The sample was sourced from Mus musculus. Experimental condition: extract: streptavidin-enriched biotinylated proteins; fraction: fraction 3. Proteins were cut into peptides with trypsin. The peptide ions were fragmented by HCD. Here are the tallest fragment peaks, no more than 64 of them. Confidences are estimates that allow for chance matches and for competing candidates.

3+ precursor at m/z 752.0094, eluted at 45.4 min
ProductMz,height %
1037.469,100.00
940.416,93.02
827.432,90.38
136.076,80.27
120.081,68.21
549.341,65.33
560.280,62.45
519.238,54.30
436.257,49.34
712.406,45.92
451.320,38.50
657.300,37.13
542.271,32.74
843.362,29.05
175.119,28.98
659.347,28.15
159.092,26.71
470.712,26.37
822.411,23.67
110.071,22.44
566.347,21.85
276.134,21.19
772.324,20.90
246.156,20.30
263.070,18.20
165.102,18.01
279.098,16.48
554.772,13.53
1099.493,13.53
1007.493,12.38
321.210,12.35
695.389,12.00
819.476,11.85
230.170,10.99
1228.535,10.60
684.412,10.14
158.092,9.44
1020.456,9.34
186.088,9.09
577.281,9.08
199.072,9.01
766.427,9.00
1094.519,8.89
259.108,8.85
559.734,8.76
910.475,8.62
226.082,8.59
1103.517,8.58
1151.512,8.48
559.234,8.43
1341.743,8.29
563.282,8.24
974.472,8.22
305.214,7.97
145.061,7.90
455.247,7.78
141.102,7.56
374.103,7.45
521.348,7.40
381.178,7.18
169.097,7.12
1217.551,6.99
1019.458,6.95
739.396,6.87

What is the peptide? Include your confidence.
(tmtpro)-MLYDM(ox)ENPPADDYFGR
Assignment confidence: 99%

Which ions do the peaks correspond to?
{"y1": 175.119, "y4": 542.271, "y5": 657.300, "y6": 772.324, "y7": 843.362, "y8": 940.416, "y8 2+": 470.712, "y9": 1037.469, "y9 2+": 519.238, "y10": 1151.512, "b1": 436.257, "b2": 549.341, "b3": 712.406, "b4": 827.432, "b5": 974.472, "b6": 1103.517, "b7": 1217.551, "y1-NH3": 158.092, "y9-H2O": 1019.458, "a2": 521.348, "a3": 684.412, "internal PA-CO": 141.102, "internal PA": 169.097, "internal DM(ox)": 263.070, "internal YD": 279.098, "internal PPAD": 381.178, "immonium F": 120.081, "immonium Y": 136.076, "intact tag": 305.214}

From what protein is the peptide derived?
Lipoma-preferred partner homolog (Lpp, Q8BFW7), residues 401 to 416.

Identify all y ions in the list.
y1, y4, y5, y6, y7, y8, y9 and y10.